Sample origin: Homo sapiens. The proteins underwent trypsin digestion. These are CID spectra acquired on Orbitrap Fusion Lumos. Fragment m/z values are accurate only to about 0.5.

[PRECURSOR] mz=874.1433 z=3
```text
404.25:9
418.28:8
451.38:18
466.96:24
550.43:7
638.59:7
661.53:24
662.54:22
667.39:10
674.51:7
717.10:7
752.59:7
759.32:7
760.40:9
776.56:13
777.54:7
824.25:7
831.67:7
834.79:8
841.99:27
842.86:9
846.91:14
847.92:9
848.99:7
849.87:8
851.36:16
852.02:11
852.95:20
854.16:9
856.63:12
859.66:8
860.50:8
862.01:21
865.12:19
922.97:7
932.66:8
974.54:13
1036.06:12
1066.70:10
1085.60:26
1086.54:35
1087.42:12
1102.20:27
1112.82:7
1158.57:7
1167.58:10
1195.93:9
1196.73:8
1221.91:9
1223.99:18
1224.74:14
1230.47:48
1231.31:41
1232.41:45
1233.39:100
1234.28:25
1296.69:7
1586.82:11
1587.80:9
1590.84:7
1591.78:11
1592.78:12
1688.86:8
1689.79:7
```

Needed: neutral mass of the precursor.
Taking the proton mass 1.00728 off the m/z and then multiplying by 3 gives 2619.408 Da.

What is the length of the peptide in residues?
Its length is 17 residues.

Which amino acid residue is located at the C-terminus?
Residue: lysine (K).

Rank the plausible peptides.
[TMTpro]-LAGQWVEQEVEDRPEVK[TMTpro]
Assignment confidence: 0.99

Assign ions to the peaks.
418.28 is b1, 451.38 is y1, 466.96 is y5 2+, 550.43 is y2, 638.59 is y8 2+, 674.51 is b4, 759.32 is y4-NH3, 776.56 is y4, 777.54 is y4 iso1, 831.67 is y11 2+, 922.97 is b13 2+, 932.66 is y5, 1036.06 is b15 2+, 1066.70 is y15 2+, 1085.60 is b16 2+, 1102.20 is y16 2+, 1158.57 is y7-H2O, 1688.86 is b12, 1689.79 is b12 iso1

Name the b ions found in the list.
b1, b4, b12, b13, b15 and b16.

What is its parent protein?
Box C/D snoRNA protein 1 (ZNHIT6, Q9NWK9), residues 92 to 108.